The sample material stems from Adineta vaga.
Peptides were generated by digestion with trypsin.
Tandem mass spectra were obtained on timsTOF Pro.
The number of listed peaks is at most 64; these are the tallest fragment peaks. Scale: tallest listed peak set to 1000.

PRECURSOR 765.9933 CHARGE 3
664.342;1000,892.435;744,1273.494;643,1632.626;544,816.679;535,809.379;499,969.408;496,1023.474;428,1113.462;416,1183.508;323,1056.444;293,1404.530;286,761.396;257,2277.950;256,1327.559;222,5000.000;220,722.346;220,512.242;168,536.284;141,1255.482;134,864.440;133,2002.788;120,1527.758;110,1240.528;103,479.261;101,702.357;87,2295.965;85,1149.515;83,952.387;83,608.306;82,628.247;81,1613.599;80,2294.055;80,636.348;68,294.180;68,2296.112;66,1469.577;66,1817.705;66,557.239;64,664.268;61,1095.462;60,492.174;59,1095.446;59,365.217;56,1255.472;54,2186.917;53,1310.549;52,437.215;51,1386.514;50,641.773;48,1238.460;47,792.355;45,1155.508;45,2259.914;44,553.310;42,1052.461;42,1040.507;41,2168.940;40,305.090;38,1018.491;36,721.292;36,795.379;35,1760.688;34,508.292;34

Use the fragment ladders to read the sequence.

A precursor at m/z 765.9933 with charge 3+ means a neutral mass of 2294.958 Da.

Start at 19.018 (water plus a proton) and follow the y series from the C-terminus:
y2 294.180: +275.162 = a mass that would fit F + K
y3 365.217: +71.037 = A
y4 479.261: +114.044 = N
y5 608.306: +129.045 = E
y6 722.346: +114.040 = N
y7 809.379: +87.033 = S
y8 969.408: +160.029 = C(+57.02)
y9 1056.444: +87.036 = S
y10 1113.462: +57.018 = G
y11 1273.494: +160.032 = C(+57.02)
y12 1404.530: +131.036 = M
y14 1632.626: +228.096 = a mass that would fit D + L/I, or E + V, or M + P, or N + N
y15 1760.688: +128.062 = Q
The whole peptide (MH+) lies 535.28 above the last y ion, matching a stretch of undetermined residues

Reading from the N-terminal end, the b series starts at a proton (1.007):
b(n) 437.215: +436.208 = a stretch of undetermined residues
b(n) 536.284: +99.069 = V
b(n) 664.342: +128.058 = Q
b(n) 761.396: +97.054 = P
b(n) 892.435: +131.039 = M
b(n) 1023.474: +131.039 = M
b(n) 1183.508: +160.034 = C(+57.02)
b(n) 1240.528: +57.020 = G
b(n) 1327.559: +87.031 = S
b(n) 1817.705: +490.146 = a stretch of undetermined residues
b(n) 2002.788: +185.083 = a mass that would fit A + N, or G + Q
What is left from the last b ion to MH+ less water: 275.17 = a mass that would fit F + K

What the steps support is <436.208>VQPMMC(cam)GSC(cam)SNENA<275.162>; they leave the rest open.

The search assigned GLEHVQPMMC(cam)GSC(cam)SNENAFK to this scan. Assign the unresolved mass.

Gap 436.208 -> GLEH (436.207)
Gap 275.162 -> FK (275.163)
Calculated mass 2294.954 Da; observed 2294.958 Da.

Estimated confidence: firm, 99%
Explained peaks: 294.180: y2 +FK, 365.217: y3 +A, 479.261: y4 +N, 608.306: y5 +E, 722.346: y6 +N, 809.379: y7 +S, 969.408: y8 +C(cam), 1056.444: y9 +S, 1113.462: y10 +G, 557.239: y10++, 1273.494: y11 +C(cam), 1404.530: y12 +M, 1632.626: y14 +PM, 1760.688: y15 +Q, 437.215: b4, 536.284: b5 +V, 664.342: b6 +Q, 761.396: b7 +P, 892.435: b8 +M, 1023.474: b9 +M, 512.242: b9++, 1183.508: b10 +C(cam), 1240.528: b11 +G, 1327.559: b12 +S, 1817.705: b16, 2002.788: b18 +NA, 792.355: y7-NH3, 952.387: y8-NH3, 1095.446: y10-H2O, 1255.482: y11-H2O, 628.247: y11-H2O++, 1386.514: y12-H2O, 1469.577: b13-H2O, 508.292: a5, 636.348: a6, 864.440: a8, 1155.508: a10, 2295.965: precursor, 305.090: internal C(cam)GS